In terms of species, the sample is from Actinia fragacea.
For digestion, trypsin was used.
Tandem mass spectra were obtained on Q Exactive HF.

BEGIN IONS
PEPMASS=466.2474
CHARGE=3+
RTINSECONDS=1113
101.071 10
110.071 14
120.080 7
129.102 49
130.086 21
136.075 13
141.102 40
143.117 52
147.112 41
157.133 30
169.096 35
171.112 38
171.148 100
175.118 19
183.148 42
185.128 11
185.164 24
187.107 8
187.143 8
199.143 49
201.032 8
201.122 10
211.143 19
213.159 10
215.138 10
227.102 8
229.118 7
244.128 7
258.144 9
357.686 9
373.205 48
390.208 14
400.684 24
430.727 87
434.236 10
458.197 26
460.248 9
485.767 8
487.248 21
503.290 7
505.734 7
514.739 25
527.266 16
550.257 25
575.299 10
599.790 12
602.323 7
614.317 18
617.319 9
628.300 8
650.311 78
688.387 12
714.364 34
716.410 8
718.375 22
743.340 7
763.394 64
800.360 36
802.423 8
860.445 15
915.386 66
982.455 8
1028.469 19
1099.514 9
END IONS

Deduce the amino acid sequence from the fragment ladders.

Precursor m/z = 466.2474, charge = 3+, neutral mass = 1395.720 Da.

We read the y series from the C-terminus, starting from water plus a proton (19.018):
y1 175.118: +156.100 = R
y3 390.208: +215.090 = a gap, perhaps N + T, or Q + S
y4 527.266: +137.058 = H
y6 743.340: +216.074 = a gap, perhaps D + T, or E + S
y7 800.360: +57.020 = G
y8 915.386: +115.026 = D
y9 1028.469: +113.083 = L/I
y10 1099.514: +71.045 = A
Going from the last y ion to the whole peptide (MH+): 297.21 = unidentified residues

Result: [gap 297.21]ALDG[gap 216.074]H[gap 215.090]R, incomplete where a mass is shown. L = Leu or Ile.

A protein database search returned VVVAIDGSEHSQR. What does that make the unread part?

Gap 297.21 -> VVV (297.205)
Gap 216.074 -> SE (216.075)
Gap 215.090 -> SQ (215.091)
Its calculated mass is 1395.711 Da, and the precursor gives 1395.720.

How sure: 90%
Matched peaks:
- 101.071: Imm-Q
- 110.071: Imm-H
- 171.148: a2
- 175.118: y1
- 199.143: b2
- 390.208: y3
- 400.684: y7++
- 458.197: y8++
- 505.734: y9-H2O++
- 514.739: y9++
- 527.266: y4
- 550.257: y10++
- 599.790: y11++
- 743.340: y6
- 800.360: y7
- 915.386: y8
- 1028.469: y9
- 1099.514: y10